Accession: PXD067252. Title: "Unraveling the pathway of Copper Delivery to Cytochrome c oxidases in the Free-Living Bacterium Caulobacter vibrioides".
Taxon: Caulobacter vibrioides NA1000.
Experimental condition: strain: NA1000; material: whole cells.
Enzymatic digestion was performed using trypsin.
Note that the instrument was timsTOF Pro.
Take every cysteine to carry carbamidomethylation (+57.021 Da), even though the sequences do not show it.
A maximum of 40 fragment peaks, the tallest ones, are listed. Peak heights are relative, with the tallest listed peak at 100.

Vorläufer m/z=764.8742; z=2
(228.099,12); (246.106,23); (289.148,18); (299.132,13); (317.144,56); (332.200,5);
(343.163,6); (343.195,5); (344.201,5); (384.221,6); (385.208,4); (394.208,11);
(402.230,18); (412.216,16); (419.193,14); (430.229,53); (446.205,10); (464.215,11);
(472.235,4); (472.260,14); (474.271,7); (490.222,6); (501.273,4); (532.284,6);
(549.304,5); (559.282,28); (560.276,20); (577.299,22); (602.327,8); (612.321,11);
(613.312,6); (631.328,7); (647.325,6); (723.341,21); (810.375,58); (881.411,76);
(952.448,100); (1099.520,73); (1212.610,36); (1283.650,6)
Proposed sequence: SSAALFAASYEAGQR
How sure: near certain
Other candidates: none in contention
Chemical formula: C66H101N19O23; Theoretical neutral mass: 1527.7318 Da; Mass error: +1.4 ppm; Matched intensity: 79%; From protein: Methyl-accepting chemotaxis protein (CCNA_02935, A0A0H3CDH1); Location: 75-89; Species: Caulobacter vibrioides; Residues whose order the peaks leave open: S1-A3, E11-R15
Fragment ions:
* 952.448 = y9
* 881.411 = y8
* 1099.520 = y10
* 810.375 = y7
* 317.144 = b4
* 430.229 = b5
* 1212.610 = y11
* 559.282 = b6-H2O
* 246.106 = b3
* 577.299 = b6
* 723.341 = y6
* 560.276 = y5
* 289.148 = a4
* 412.216 = b5-H2O
* 299.132 = b4-H2O
* 228.099 = b3-H2O
* 1283.650 = y12
* 343.195 = internal SAAL
* 549.304 = a6